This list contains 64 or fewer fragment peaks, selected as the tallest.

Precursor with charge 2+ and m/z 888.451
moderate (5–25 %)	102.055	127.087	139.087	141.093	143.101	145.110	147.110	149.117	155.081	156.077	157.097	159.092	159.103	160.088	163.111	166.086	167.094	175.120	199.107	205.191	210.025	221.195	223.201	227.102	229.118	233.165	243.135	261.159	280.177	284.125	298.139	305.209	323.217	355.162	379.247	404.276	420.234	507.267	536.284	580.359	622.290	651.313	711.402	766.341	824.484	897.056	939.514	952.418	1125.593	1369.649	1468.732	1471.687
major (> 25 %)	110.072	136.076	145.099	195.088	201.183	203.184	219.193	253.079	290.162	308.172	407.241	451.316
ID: HGIVEDWDLMEK(+304.21)
Certainty: near certain, 99%
Theoretical neutral mass: 1774.8867 Da
Explained intensity: 41%
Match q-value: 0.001
Taxon: Penaeus vannamei
Fragment annotation: 451.316 y1 +K(+304.21) | 580.359 y2 +E | 711.402 y3 +M | 824.484 y4 +L | 939.514 y5 +D | 1125.593 y6 +W | 1468.732 y9 +VED | 195.088 b2 +HG | 308.172 b3 +I | 407.241 b4 +V | 536.284 b5 +E | 651.313 b6 +D | 952.418 b8 +WD | 290.162 b3-18 | 167.094 a2 | 280.177 a3 | 379.247 a4 | 102.055 immonium E | 110.072 immonium H | 159.092 immonium W

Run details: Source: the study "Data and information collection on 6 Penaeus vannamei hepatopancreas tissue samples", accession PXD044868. The sample was prepared from Penaeus vannamei. Sample conditions: material: hepatopancreas; treatment: white spot syndrome virus infection; time: 12 h post infection. Enzyme used for proteolysis: trypsin. MS instrument: Q Exactive HF.